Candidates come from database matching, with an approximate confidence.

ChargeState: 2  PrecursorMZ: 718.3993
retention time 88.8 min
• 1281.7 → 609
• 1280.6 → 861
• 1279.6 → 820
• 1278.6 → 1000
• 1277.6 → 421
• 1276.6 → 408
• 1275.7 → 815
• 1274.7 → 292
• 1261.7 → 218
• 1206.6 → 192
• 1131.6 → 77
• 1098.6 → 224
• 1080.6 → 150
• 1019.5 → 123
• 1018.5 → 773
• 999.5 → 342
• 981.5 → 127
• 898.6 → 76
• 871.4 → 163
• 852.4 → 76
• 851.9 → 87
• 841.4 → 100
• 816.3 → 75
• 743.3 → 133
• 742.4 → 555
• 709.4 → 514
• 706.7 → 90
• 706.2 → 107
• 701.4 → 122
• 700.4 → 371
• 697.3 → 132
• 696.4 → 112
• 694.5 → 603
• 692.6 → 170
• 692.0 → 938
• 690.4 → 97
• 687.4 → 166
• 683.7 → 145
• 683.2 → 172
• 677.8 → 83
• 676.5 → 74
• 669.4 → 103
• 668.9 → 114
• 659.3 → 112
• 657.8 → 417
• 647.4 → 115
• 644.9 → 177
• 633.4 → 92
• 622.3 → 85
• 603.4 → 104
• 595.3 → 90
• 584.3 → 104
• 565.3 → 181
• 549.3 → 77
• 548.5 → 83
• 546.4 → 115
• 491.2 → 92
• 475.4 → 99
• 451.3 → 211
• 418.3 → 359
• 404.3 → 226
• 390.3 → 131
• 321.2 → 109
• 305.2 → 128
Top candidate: [+304.2071]-LFEFGTVYR - 0.99
Modifications: a TMTpro tag on the N-terminus
Elemental formula: C63[13C]7H103N13[15N]2O17
Monoisotopic mass: 1434.7832 Da
Precursor error: +0.6 ppm
Explained intensity: 32%
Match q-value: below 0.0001
From protein: Threonine--tRNA ligase (thrS, A0A291Q4A5)
Location: 374-382
Species: Streptomyces formicae
Neutral mass: 1434.784 Da
Residues the ladder does not order: none
Peaks accounted for:
- y2-NH3, 321.2
- a1, 390.3
- b1, 418.3
- b2, 565.3
- y5, 595.3
- b3-H2O, 676.5
- b3, 694.5
- precursor-H2O(2+), 709.4
- y6, 742.4
- y6 iso1, 743.3
- b4, 841.4
- y7, 871.4
- b5, 898.6
- b6-H2O, 981.5
- b6, 999.5
- y8, 1018.5
- y8 iso1, 1019.5
- b7-H2O, 1080.6
- b7, 1098.6
- b8, 1261.7

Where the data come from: Sample organism: Streptomyces formicae. Recorded for this sample: material: whole-cell biomass; medium: SFM agar; time: 5 days growth. The proteins had been digested by trypsin. Fragmentation by CID; spectra measured on Orbitrap Eclipse. MS2 resolution: low (0.5 m/z tolerance).